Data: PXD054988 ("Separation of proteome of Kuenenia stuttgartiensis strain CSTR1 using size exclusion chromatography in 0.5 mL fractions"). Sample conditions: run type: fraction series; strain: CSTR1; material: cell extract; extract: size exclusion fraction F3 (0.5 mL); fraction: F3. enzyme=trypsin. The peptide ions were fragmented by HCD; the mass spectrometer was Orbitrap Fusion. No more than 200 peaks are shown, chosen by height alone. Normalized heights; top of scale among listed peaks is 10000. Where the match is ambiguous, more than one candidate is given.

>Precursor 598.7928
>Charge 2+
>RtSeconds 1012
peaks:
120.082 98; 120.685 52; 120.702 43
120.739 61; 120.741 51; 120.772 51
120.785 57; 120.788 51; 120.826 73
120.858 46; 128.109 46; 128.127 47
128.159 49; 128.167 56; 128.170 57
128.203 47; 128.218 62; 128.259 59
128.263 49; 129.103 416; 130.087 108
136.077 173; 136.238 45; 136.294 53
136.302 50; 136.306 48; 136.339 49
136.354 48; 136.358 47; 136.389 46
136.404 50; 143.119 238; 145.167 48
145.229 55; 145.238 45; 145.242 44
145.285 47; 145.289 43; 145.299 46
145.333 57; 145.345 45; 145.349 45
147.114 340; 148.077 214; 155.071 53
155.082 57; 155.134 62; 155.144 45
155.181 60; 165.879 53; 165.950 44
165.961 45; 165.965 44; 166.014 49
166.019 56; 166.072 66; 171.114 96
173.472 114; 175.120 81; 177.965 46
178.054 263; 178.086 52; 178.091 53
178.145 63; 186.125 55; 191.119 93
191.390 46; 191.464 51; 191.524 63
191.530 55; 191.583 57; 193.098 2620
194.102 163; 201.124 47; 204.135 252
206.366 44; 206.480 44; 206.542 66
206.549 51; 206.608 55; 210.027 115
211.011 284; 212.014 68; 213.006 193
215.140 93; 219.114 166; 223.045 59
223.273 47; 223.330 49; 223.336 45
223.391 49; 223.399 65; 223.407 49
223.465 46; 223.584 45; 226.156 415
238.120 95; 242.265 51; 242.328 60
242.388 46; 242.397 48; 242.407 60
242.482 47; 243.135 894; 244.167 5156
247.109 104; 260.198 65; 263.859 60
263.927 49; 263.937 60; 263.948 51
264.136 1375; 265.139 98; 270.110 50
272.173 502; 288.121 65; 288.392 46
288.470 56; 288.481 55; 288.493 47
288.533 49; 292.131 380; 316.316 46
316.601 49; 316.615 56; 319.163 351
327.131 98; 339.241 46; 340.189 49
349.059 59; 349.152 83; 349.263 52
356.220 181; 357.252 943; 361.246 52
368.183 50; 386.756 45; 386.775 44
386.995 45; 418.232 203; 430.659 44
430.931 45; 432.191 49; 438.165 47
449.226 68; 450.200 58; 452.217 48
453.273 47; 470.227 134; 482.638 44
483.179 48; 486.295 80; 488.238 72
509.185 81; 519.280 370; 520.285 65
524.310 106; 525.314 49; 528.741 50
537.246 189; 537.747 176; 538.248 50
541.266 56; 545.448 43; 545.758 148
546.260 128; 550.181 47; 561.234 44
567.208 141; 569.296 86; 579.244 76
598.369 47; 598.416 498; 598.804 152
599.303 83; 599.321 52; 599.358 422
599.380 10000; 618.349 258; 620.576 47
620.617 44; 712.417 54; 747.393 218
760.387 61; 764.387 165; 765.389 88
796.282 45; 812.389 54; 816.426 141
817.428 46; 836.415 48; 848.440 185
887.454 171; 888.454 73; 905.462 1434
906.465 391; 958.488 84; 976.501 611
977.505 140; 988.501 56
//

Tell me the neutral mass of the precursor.
That works out to 1195.571 Da: (m/z − 1.00728) × 2.

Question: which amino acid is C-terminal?
Residue: lysine (K).

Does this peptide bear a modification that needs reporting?
Yes; carbamidomethylation on the N-terminus.

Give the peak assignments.
y1-H2O 129.103
y1-NH3 130.087
Y immonium 136.077
y1 147.114
y2-H2O 186.125
a1 193.098
a1 M+1 194.102
y2 204.135
a2 264.136
a2 M+1 265.139
GTE-H2O internal 270.110
GTE internal 288.121
b2 292.131
y3 319.163
b3 349.152
y4 418.232
b4-H2O 432.191
b4 450.200
y5 519.280
y5 M+1 520.285
b5-H2O 561.234
b5 579.244
y6 618.349
y7 747.393
y8 848.440
y9-H2O 887.454
y9-H2O M+1 888.454
y9 905.462
y9 M+1 906.465
y10-H2O 958.488
y10 976.501
y10 M+1 977.505

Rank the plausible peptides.
1. [+57.0215]-YAGTEVTVDGK 85%

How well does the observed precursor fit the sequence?
Compared with the calculated m/z (598.7933), the error amounts to -0.9 ppm.